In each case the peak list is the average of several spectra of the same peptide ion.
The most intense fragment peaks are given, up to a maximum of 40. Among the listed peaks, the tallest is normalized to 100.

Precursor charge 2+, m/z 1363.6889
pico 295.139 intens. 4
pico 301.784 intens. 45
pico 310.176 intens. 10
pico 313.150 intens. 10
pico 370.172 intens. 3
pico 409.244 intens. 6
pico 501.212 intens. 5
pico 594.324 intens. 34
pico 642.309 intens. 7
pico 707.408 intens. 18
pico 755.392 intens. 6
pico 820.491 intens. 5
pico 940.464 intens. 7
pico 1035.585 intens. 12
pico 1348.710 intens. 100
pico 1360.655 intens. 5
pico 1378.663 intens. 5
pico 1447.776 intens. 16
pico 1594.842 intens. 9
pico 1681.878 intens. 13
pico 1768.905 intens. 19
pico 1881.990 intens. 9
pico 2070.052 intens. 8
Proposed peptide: GISSPSQGMLSSFVPTDSQIIGQVYK - firm, 99%
Formula: C120H192N30O40S; Matched intensity: 84%; Bonds covered: 13 of 25; Source protein: Uncharacterized protein YjeI (yjeI, P0AF70); Position in protein: 89-114; Protein's organism: Escherichia coli; Order not shown by the fragments: G1-Q7, G8-M9, P15-D17, S18-Q19, G22-Q23, Y25-K26
Labelled peaks: 310.176 [y2], 409.244 [y3], 594.324 [y5], 707.408 [y6], 820.491 [y7], 1035.585 [y9], 1348.710 [y12], 1447.776 [y13], 1594.842 [y14], 1681.878 [y15], 1768.905 [y16], 1881.990 [y17], 2070.052 [y19], 1378.663 [b14], 1360.655 [b14-H2O], 295.139 [internal PSQ-H2O], 313.150 [internal PSQ], 370.172 [internal PSQG], 501.212 [internal PSQGM], 642.309 [internal PTDSQI]

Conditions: The sample is from Escherichia coli. The fragments were produced by HCD.